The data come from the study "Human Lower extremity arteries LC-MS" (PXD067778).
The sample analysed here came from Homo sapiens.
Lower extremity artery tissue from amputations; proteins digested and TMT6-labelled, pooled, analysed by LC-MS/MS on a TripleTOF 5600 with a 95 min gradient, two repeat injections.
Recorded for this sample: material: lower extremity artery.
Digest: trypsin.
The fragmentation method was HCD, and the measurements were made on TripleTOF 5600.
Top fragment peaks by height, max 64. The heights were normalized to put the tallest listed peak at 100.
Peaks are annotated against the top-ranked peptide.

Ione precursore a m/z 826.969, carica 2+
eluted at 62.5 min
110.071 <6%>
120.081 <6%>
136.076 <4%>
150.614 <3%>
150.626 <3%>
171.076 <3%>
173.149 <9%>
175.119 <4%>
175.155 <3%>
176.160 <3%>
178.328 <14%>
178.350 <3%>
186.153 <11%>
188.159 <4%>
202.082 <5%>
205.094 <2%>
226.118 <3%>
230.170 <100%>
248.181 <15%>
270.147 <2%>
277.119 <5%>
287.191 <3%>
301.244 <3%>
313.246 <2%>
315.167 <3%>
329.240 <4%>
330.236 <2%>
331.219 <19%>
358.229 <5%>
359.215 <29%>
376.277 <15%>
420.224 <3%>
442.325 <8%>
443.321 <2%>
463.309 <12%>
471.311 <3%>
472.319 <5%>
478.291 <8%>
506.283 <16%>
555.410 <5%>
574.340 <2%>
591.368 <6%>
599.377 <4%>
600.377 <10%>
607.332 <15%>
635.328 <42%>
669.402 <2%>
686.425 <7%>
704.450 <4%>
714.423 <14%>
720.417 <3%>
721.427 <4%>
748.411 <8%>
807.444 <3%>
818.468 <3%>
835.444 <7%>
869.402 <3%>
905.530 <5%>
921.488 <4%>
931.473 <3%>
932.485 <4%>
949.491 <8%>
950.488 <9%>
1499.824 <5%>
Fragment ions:
imm(F): 120.081
intact tag: 230.170
internal ISN: 315.167
a1: 331.219
b1: 359.215
y1: 376.277
y2: 463.309
a2: 478.291
b2: 506.283
y3: 591.368
a3: 607.332
b3: 635.328
y4: 704.450
a4: 720.417
b4: 748.411
a5: 807.444
b5: 835.444
y6: 905.530
a6: 921.488
b6-H2O: 931.473
b6: 949.491
b6 isotope: 950.488
Rank 1: (+229.16)-EFEISNLQSK(+229.16) (prob. 99%)
Modified residues: a TMT 6/10/11-plex tag on the N-terminus and a TMT 6/10/11-plex tag on K10; Molecular formula: C68[13C]8H123N15[15N]2O23; Share of listed intensity explained: 61%; Bond coverage: 9 of 9; Protein match: Myosin-2 (MYH2, Q9UKX2); Location: 1090-1099; Species: Homo sapiens; Observed mass: 1651.923 Da